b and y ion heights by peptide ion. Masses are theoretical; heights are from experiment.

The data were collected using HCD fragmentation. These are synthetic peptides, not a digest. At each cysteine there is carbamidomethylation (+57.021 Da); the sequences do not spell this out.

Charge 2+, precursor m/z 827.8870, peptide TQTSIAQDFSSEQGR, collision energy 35
175.119 21 y1
230.114 82 b2
232.140 11 y2
331.161 15 b3
360.199 17 y3
418.193 5 b4
489.242 6 y4
576.274 12 y5
663.306 24 y6
810.374 52 y7
925.401 45 y8
1053.460 37 y9
1124.497 100 y10
1237.581 21 y11
1324.613 30 y12
1425.661 36 y13

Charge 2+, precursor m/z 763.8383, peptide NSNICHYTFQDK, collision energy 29
147.113 67 y1
202.082 79 b2
262.140 69 y2
316.125 51 b3
390.198 16 y3
429.209 27 b4
537.267 39 y4
549.737 17 y8^2
606.279 30 y9^2
638.314 47 y5
663.301 53 y10^2
706.817 32 y11^2
726.299 23 b6
801.378 76 y6
889.362 28 b7
938.437 70 y7
990.410 32 b8
1098.467 100 y8
1137.478 16 b9
1211.551 40 y9
1325.594 24 y10
1380.564 18 b11

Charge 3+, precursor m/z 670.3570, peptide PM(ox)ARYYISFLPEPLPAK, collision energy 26
147.113 3 y1
218.150 1 y2
245.095 3 b2
315.203 14 y3
376.221 39 y7^2
399.684 7 b6^2
432.763 8 y8^2
456.226 10 b7^2
499.742 21 b8^2
506.297 1 y9^2
525.340 20 y5
573.276 33 b9^2
629.818 18 b10^2
635.297 1 b5
654.382 3 y6
678.344 2 b11^2
742.866 3 b12^2
751.435 100 y7
798.360 5 b6
847.934 2 b14^2
864.519 8 y8
882.988 3 y15^2
896.461 2 b15^2
911.444 5 b7
931.979 1 b16^2
956.505 1 y16^2
998.476 8 b8
1011.587 4 y9
1098.619 5 y10
1145.545 18 b9
1258.629 11 b10

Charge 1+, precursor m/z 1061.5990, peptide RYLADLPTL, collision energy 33
330.202 7 y3
433.256 2 b3
504.293 5 b4
619.320 100 b5
732.404 10 b6
930.504 2 b8

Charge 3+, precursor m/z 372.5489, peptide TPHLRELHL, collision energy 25
132.102 19 y1
199.108 13 b2
269.161 8 y2
334.198 5 y5^2
336.167 1 b3
367.701 1 b6^2
382.245 3 y3
390.740 20 y6^2
424.243 2 b7^2
459.269 100 y7^2
492.772 11 b8^2
507.796 81 y8^2
511.287 1 y4
667.389 5 y5
734.394 1 b6
780.473 9 y6
847.478 5 b7
917.532 2 y7

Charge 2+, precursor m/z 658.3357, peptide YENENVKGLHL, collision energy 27
132.102 3 y1
269.161 55 y2
293.113 60 b2
382.245 4 y3
407.156 18 b3
439.266 33 y4
512.283 100 y9^2
536.199 13 b4
567.361 36 y5
576.804 40 y10^2
592.788 69 b10^2
666.430 20 y6
749.310 16 b6
780.473 36 y7
909.515 27 y8
934.427 7 b8
1023.558 80 y9
1047.510 38 b9
1152.601 5 y10

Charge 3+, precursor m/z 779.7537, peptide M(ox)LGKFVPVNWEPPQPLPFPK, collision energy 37
147.113 10 y1
244.166 100 y2
261.127 19 b2
318.148 6 b3
391.234 11 y3
395.220 5 b7^2
444.754 2 b8^2
446.243 8 b4
462.271 14 y8^2
488.287 62 y4
501.776 3 b9^2
510.797 59 y9^2
593.312 17 b5
594.815 2 b10^2
601.371 6 y5
692.380 45 b6
698.424 58 y6
789.433 4 b7
826.482 4 y7
888.501 11 b8
923.535 25 y8
1002.544 23 b9
1020.588 88 y9
1149.630 2 y10
1317.666 2 b11

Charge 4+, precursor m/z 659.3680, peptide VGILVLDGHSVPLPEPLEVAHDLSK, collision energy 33
147.113 8 y1
157.097 12 b2
234.145 6 y2
270.181 35 b3
300.159 2 y8^3
300.161 2 y5^2
335.680 2 y6^2
347.229 5 y3
383.265 17 b4
385.214 2 y7^2
445.570 2 y12^3
449.735 2 y8^2
462.256 6 y4
482.334 4 b5
496.282 4 b10^2
506.277 3 y9^2
545.816 6 b11^2
554.803 100 y10^2
599.315 12 y5
619.325 2 y11^2
642.342 2 y18^3
667.851 63 y12^2
670.352 18 y6
680.685 2 y19^3
718.379 10 y20^3
724.393 3 y13^2
751.402 12 y21^3
769.420 16 y7
772.920 17 y14^2
789.097 8 y22^3
822.454 9 y15^2
865.970 2 y16^2
898.463 24 y8
991.557 11 b10
1011.547 9 y9
1020.523 2 y19^2
1077.066 3 y20^2
1090.625 9 b11
1108.600 51 y10
1126.600 2 y21^2
1144.618 9 b22^2
1237.642 5 y11
1300.762 2 b13
1334.695 19 y12
1544.832 2 y14

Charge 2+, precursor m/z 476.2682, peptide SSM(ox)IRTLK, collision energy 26
147.113 100 y1
260.197 54 y2
692.340 74 b6
805.424 34 b7

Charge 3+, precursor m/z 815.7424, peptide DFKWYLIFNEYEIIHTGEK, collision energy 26
147.113 43 y1
434.225 33 y4
545.282 48 y9^2
577.277 42 b4
684.367 32 y6
740.340 77 b5
796.901 38 y13^2
797.452 29 y7
853.424 100 b6
853.443 100 y14^2
926.494 73 y8
934.975 86 y15^2
966.508 65 b7
1028.015 87 y16^2
1089.557 36 y9
1113.577 31 b8
1332.643 43 y11
1356.662 38 b10